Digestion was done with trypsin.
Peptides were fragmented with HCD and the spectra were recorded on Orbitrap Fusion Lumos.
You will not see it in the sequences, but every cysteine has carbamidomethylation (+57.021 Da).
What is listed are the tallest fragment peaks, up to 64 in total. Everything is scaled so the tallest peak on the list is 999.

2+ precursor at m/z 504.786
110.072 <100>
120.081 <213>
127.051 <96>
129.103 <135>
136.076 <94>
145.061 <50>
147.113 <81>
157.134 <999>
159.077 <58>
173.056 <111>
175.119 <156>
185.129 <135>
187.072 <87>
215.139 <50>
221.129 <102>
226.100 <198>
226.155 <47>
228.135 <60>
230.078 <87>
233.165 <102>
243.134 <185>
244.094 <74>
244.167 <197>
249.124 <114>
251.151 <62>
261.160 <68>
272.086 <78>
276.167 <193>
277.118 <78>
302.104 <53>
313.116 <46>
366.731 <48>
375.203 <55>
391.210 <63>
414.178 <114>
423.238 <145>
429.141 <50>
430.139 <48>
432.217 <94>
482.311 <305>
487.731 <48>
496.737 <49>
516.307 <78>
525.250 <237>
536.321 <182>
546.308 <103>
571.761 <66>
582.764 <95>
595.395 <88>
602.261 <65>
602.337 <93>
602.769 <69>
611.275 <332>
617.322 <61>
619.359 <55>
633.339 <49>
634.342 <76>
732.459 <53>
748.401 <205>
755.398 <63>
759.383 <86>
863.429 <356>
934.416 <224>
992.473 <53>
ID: FEHLPLPR, probable, 95%
Theoretical neutral mass: 1007.5553 Da; Bond coverage: 4 of 7; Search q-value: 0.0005; Precursor neutral mass: 1007.557 Da; Order not shown by the fragments: F1-E2, P5-P7
Fragment ions: 110.072 immonium H, 120.081 immonium F, 175.119 y1, 249.124 a2, 277.118 b2, 366.731 y6++, 414.178 b3, 482.311 y4, 595.395 y5, 732.459 y6